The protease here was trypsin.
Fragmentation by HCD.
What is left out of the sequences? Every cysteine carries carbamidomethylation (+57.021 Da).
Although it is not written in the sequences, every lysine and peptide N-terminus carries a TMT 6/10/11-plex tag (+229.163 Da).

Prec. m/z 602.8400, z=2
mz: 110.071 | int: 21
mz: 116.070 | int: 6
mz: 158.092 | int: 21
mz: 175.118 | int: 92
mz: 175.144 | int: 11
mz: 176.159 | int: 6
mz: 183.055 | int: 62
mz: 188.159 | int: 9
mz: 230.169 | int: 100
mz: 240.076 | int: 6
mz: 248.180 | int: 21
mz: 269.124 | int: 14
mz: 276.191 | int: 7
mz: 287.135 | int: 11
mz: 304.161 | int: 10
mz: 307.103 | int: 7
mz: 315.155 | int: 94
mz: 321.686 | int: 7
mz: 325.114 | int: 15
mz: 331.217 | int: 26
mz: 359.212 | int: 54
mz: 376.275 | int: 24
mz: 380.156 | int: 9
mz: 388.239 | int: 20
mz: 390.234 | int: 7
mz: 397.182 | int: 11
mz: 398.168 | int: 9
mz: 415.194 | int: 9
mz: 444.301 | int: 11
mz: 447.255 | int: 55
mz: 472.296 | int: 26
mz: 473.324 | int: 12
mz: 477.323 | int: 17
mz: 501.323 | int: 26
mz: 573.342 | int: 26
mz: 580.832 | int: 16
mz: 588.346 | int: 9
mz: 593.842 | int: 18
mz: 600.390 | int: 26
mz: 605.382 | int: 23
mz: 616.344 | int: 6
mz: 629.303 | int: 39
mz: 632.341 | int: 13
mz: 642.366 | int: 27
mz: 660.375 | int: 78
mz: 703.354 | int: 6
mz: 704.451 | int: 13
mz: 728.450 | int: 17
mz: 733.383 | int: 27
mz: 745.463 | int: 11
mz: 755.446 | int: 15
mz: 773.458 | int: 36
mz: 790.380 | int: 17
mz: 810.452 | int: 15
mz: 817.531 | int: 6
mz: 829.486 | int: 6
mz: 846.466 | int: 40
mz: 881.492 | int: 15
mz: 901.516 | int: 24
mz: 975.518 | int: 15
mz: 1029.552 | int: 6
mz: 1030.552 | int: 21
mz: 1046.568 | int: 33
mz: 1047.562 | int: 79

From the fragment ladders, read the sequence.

Precursor m/z 602.8400, charge 2+, neutral mass 1203.665 Da.

y-ion ladder, read starting at the C-terminus, from H2O plus a proton (19.018):
y1 175.118: +156.100 = R
y2 304.161: +129.043 = E
y(n) 632.341: +328.180 = an unassigned stretch
y(n) 733.383: +101.042 = T
y(n) 846.466: +113.083 = L/I
The whole peptide (MH+) lies 358.21 above the last y ion, matching E with the terminal +229.16

b series, N-terminal end first, starting from the mass of a proton (1.007):
b1 359.212: +358.205 = E with the terminal +229.16
b2 472.296: +113.084 = L/I
b3 573.342: +101.046 = T
b4 660.375: +87.033 = S
b5 773.458: +113.083 = L/I
b6 901.516: +128.058 = Q
b7 1030.552: +129.036 = E
Remainder from the last b ion to MH+ minus water: 156.11 = R

Peptide: EITSLQER | calculated mass: 1203.666 Da. The mass differences alone cannot distinguish L from I.

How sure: near certain
Peaks accounted for: 230.169 (whole tag), 175.118 (y1), 660.375 (b4), 359.212 (b1), 846.466 (y7), 773.458 (b5), 642.366 (b4-H2O), 733.383 (y6), 331.217 (a1), 573.342 (b3), 472.296 (b2), 901.516 (b6), 158.092 (y1-NH3), 1030.552 (b7), 755.446 (b5-H2O), 632.341 (y5), 444.301 (a2), 745.463 (a5), 287.135 (y2-NH3), 304.161 (y2), 415.194 (y3-NH3)